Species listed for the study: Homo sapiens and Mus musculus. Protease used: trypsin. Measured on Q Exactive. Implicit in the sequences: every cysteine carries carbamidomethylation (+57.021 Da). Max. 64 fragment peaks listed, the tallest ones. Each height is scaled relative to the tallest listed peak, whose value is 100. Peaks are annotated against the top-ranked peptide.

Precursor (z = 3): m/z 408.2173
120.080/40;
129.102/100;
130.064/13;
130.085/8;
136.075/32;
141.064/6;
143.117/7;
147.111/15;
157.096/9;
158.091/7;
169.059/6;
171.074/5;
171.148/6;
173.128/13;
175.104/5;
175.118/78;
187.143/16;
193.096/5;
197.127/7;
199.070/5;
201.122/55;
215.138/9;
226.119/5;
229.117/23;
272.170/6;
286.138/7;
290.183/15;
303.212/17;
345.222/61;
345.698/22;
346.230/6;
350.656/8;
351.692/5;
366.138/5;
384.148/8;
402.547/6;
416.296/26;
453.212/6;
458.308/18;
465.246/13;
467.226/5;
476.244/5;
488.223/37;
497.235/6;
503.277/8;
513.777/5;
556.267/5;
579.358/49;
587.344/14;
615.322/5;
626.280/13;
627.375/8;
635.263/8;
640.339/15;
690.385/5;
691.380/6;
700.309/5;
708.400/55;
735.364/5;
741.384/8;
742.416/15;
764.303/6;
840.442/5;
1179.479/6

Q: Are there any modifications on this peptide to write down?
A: No.

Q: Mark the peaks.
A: 136.075 [immonium Y] | 158.091 [a2] | 169.059 [b2-NH3] | 175.118 [y1] | 290.183 [y4++] | 303.212 [y2] | 345.698 [y5-H2O++] | 384.148 [b4-H2O] | 416.296 [y3] | 497.235 [b5-H2O] | 579.358 [y4] | 626.280 [b6-H2O] | 690.385 [y5-H2O] | 691.380 [y5-NH3] | 708.400 [y5]

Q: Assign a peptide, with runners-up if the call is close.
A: QGDTIEYLKR 0.99

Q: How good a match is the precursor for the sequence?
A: The theoretical m/z is 408.2191, which gives an error of -4.3 ppm.

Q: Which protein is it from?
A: Transmembrane protein 192 (TMEM192, Q8IY95, Homo sapiens), residues 238 to 247.